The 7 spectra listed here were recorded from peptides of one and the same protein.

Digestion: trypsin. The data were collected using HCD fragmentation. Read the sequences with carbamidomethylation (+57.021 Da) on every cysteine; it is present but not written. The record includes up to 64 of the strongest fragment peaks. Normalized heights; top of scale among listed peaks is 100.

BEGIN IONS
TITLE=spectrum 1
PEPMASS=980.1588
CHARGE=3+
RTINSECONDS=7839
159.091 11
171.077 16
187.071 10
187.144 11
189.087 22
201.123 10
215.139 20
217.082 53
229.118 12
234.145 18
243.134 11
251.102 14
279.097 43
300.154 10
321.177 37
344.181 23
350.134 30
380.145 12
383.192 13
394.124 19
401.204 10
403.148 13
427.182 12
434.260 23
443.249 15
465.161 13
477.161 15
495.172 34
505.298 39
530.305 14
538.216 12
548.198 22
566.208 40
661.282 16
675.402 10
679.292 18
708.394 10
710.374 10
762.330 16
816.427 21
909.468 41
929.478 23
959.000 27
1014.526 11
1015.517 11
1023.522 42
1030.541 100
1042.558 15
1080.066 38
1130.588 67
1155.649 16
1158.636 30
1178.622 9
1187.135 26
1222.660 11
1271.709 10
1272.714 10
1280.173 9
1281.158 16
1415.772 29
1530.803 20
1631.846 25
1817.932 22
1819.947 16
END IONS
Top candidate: TDYDALTLEVWTDGSLKPEEAVALSSK (0.99)
Peak labels:
  234.145 y2 +SK
  321.177 y3 +S
  434.260 y4 +L
  505.298 y5 +A
  675.402 y7 +AV
  1030.541 y10 +PEE
  1158.636 y11 +K
  1271.709 y12 +L
  1415.772 y14 +GS
  708.394 y14^2
  1530.803 y15 +D
  1631.846 y16 +T
  816.427 y16^2
  1817.932 y17 +W
  909.468 y17^2
  959.000 y18^2 +V
  1023.522 y19^2 +E
  1080.066 y20^2 +L
  1130.588 y21^2 +T
  1187.135 y22^2 +L
  1280.173 y24^2 +DA
  217.082 b2 +TD
  380.145 b3 +Y
  495.172 b4 +D
  566.208 b5 +A
  679.292 b6 +L
  1014.526 y19-H2O^2
  1178.622 y22-NH3^2
  477.161 b4-H2O
  548.198 b5-H2O
  661.282 b6-H2O
  762.330 b7-H2O
  189.087 a2
  538.216 a5
  187.071 int DA
  187.144 int LT-CO
  201.123 int SL
  215.139 int LT
  229.118 int EV
  243.134 int LE
  251.102 int DY-CO
  279.097 int DY
  300.154 int DAL
  344.181 int TLE
  350.134 int YDA
  394.124 int DYD
  401.204 int DALT
  427.182 int PEEA
  443.249 int TLEV
  465.161 int DYDA
  159.091 W immonium
  1272.714 y12 M+1

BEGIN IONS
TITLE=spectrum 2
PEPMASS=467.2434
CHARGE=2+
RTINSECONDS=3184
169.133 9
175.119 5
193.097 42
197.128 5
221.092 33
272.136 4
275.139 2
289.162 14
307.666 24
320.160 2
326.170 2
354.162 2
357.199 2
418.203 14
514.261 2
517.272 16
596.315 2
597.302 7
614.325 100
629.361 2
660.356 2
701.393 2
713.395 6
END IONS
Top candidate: GYVPVENR (0.99)
Peak labels:
  175.119 y1 +R
  289.162 y2 +N
  418.203 y3 +E
  517.272 y4 +V
  614.325 y5 +P
  307.666 y5^2
  713.395 y6 +V
  357.199 y6^2
  221.092 b2 +GY
  320.160 b3 +V
  272.136 y2-NH3
  596.315 y5-H2O
  597.302 y5-NH3
  193.097 a2
  169.133 int VP-CO
  197.128 int VP
  326.170 int PVE

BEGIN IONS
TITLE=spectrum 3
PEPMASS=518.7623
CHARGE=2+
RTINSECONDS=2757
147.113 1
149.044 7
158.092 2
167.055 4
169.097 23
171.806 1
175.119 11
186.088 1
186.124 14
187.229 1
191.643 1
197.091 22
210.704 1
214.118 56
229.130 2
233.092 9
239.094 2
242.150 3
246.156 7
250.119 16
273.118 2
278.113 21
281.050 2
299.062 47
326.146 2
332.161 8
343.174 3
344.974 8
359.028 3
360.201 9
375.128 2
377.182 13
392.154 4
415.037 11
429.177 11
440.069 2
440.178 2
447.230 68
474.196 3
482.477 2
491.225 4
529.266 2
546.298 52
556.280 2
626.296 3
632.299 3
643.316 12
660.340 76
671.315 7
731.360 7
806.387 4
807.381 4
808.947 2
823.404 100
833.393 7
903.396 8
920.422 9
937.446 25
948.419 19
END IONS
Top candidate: VNYNVSNAR (0.99)
Peak labels:
  175.119 y1 +R
  246.156 y2 +A
  360.201 y3 +N
  447.230 y4 +S
  546.298 y5 +V
  660.340 y6 +N
  823.404 y7 +Y
  937.446 y8 +N
  214.118 b2 +VN
  377.182 b3 +Y
  491.225 b4 +N
  158.092 y1-NH3
  229.130 y2-NH3
  343.174 y3-NH3
  529.266 y5-NH3
  643.316 y6-NH3
  920.422 y8-NH3
  197.091 b2-NH3
  474.196 b4-NH3
  186.124 a2
  186.088 int NA
  250.119 int NY-CO
  273.118 int SNA
  278.113 int NY
  392.154 int NYN

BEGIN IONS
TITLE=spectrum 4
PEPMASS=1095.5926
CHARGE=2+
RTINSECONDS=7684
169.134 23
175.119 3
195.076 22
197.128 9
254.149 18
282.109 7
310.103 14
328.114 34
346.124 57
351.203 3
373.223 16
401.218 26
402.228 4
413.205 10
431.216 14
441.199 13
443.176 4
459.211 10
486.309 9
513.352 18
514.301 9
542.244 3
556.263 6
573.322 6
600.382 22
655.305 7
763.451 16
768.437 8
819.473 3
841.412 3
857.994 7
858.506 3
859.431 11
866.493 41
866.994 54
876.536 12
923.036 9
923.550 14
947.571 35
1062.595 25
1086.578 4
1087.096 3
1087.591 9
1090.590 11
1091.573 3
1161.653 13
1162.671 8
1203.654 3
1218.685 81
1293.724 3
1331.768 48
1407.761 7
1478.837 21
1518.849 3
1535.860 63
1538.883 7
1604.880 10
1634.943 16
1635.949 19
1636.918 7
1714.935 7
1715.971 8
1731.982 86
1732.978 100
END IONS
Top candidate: ETDLPVGFIGVDALYSPIRK (0.99)
Peak labels:
  513.352 y4
  600.382 y5 +S
  763.451 y6 +Y
  876.536 y7 +L
  947.571 y8 +A
  1062.595 y9 +D
  1161.653 y10 +V
  1218.685 y11 +G
  1331.768 y12 +I
  1478.837 y13 +F
  1535.860 y14 +G
  768.437 y14^2
  1634.943 y15 +V
  1731.982 y16 +P
  866.493 y16^2
  923.036 y17^2 +L
  346.124 b3 +ETD
  459.211 b4 +L
  556.263 b5 +P
  859.431 b8 +VGF
  1518.849 y14-NH3
  1714.935 y16-NH3
  328.114 b3-H2O
  441.199 b4-H2O
  841.412 b8-H2O
  431.216 a4
  1086.578 p-H2O^2
  169.134 int PV-CO
  197.128 int PV
  254.149 int PVG
  401.218 int PVGF
  514.301 int PVGFI
  866.994 y16^2 M+1
  1635.949 y15 M+1
  1732.978 y16 M+1

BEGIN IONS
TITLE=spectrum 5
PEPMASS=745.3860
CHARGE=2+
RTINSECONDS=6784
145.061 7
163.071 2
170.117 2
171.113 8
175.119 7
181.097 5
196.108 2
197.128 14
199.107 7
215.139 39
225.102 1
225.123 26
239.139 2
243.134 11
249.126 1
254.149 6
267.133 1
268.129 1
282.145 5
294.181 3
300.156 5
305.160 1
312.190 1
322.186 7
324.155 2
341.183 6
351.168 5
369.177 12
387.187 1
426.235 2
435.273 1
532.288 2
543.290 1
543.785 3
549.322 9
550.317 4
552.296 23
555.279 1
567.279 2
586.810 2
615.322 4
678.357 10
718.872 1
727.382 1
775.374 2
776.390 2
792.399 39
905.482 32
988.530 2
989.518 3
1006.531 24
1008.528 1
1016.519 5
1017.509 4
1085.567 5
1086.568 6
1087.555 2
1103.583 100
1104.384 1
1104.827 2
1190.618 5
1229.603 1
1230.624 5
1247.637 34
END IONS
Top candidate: ELGSPTLNENLFR (0.99)
Peak labels:
  175.119 y1 +R
  322.186 y2 +F
  435.273 y3 +L
  678.357 y5 +EN
  792.399 y6 +N
  905.482 y7 +L
  1006.531 y8 +T
  1103.583 y9 +P
  552.296 y9^2
  1190.618 y10 +S
  1247.637 y11 +G
  243.134 b2 +EL
  300.156 b3 +G
  387.187 b4 +S
  305.160 y2-NH3
  532.288 y4-NH3
  775.374 y6-NH3
  1085.567 y9-H2O
  543.290 y9-H2O^2
  543.785 y9-NH3^2
  586.810 y10-H2O^2
  615.322 y11-H2O^2
  225.123 b2-H2O
  282.145 b3-H2O
  369.177 b4-H2O
  567.279 b6-H2O
  215.139 a2
  145.061 int GS
  171.113 int LG
  181.097 int PT-H2O
  199.107 int PT
  294.181 int PTL-H2O
  312.190 int PTL
  426.235 int PTLN
  555.279 int PTLNE
  1086.568 y9-H2O M+1

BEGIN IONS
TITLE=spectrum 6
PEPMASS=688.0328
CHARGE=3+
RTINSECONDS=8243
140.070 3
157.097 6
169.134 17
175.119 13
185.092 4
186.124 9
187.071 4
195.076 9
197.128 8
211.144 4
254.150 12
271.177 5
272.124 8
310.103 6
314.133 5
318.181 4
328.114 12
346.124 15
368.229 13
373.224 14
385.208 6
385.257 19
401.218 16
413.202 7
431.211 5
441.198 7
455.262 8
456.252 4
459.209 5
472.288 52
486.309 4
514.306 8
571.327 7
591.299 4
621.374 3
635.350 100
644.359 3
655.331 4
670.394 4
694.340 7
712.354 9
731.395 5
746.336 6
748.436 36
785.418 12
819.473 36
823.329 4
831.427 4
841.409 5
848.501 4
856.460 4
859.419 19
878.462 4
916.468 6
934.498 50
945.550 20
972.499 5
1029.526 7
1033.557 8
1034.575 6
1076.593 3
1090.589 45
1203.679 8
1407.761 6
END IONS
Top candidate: ETDLPVGFIGVDALYSPIR (0.99)
Peak labels:
  175.119 y1 +R
  385.257 y3 +PI
  472.288 y4 +S
  635.350 y5 +Y
  318.181 y5^2
  748.436 y6 +L
  819.473 y7 +A
  934.498 y8 +D
  1033.557 y9 +V
  1090.589 y10 +G
  1203.679 y11 +I
  1407.761 y13 +GF
  346.124 b3 +ETD
  459.209 b4 +L
  655.331 b6 +PV
  712.354 b7 +G
  859.419 b8 +F
  972.499 b9 +I
  1029.526 b10 +G
  271.177 y2-NH3
  368.229 y3-NH3
  455.262 y4-NH3
  328.114 b3-H2O
  441.198 b4-H2O
  694.340 b7-H2O
  841.409 b8-H2O
  431.211 a4
  831.427 a8
  157.097 int VG
  169.134 int PV-CO
  185.092 int SP
  187.071 int DA
  197.128 int PV
  211.144 int LP
  254.150 int PVG
  272.124 int GVD
  385.208 int IGVD
  401.218 int PVGF
  514.306 int PVGFI
  571.327 int PVGFIG

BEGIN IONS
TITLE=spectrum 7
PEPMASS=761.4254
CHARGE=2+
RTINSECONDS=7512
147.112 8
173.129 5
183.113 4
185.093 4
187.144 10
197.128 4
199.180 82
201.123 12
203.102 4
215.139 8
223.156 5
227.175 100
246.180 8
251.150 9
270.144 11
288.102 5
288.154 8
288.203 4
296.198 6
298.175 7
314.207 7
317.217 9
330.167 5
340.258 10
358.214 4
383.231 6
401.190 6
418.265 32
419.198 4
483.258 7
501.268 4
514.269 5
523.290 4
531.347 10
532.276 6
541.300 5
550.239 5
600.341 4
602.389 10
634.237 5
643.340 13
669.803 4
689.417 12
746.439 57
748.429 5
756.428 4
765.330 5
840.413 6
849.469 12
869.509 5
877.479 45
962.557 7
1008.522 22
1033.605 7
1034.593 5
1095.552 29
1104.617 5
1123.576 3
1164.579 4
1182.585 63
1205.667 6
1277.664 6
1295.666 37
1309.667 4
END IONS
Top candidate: ILLSSMMGSAITAVK (0.99)
Peak labels:
  147.112 y1 +K
  246.180 y2 +V
  317.217 y3 +A
  418.265 y4 +T
  531.347 y5 +I
  602.389 y6 +A
  689.417 y7 +S
  746.439 y8 +G
  877.479 y9 +M
  1008.522 y10 +M
  1095.552 y11 +S
  1182.585 y12 +S
  1295.666 y13 +L
  227.175 b2 +IL
  340.258 b3 +L
  1164.579 y12-H2O
  1277.664 y13-H2O
  199.180 a2
  173.129 int LS-CO
  183.113 int LS-H2O
  187.144 int IT-CO
  197.128 int IT-H2O
  201.123 int LS
  215.139 int IT
  270.144 int LSS-H2O
  288.154 int LSS
  296.198 int LLS-H2O
  314.207 int LLS
  419.198 int LSSM

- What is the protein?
  DNA-directed RNA polymerase subunit alpha (rpoA, Q6MJ36, Bdellovibrio bacteriovorus).

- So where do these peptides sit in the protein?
  ILLSSMMGSAITAVK (52-66), GYVPVENR (156-163), ETDLPVGFIGVDALYSPIR (164-182), ETDLPVGFIGVDALYSPIRK (164-183), VNYNVSNAR (184-192), TDYDALTLEVWTDGSLKPEEAVALSSK (197-223), ELGSPTLNENLFR (247-259).

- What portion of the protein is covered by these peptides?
  27% (92 of 343 residues).